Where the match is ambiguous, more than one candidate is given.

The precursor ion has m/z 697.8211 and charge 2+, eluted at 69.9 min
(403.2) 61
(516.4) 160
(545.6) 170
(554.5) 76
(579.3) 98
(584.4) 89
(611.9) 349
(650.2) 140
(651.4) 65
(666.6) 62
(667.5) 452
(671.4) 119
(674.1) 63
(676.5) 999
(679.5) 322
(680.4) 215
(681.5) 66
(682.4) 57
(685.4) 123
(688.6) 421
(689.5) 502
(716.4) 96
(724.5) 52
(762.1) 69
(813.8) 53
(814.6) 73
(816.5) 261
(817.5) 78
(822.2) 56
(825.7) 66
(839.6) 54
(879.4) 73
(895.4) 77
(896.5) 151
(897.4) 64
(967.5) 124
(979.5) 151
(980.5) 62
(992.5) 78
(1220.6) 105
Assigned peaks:
ion	m/z
y3	403.2
y4	516.4
y8++	554.5
b4	579.3
y9++	611.9
y5	679.5
parent-H2O++	688.6
b5	716.4
y6	816.5
y6 isotope	817.5
b6	879.4
y7	979.5
y7 isotope	980.5
b7	992.5
b9	1220.6
Call: (+43.01)-EDQYHYLLDR (confidence 0.80)
Measured neutral mass: 1393.628 Da

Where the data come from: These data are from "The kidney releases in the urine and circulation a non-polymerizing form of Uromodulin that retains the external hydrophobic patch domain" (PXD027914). The biological material was derived from Homo sapiens. Experimental condition: method: Orbitrap Fusion Lumos, trypsin digest, CID. Proteolysis was carried out with trypsin. Fragmented by CID. The fragment scans are low resolution (about ±0.5 m/z).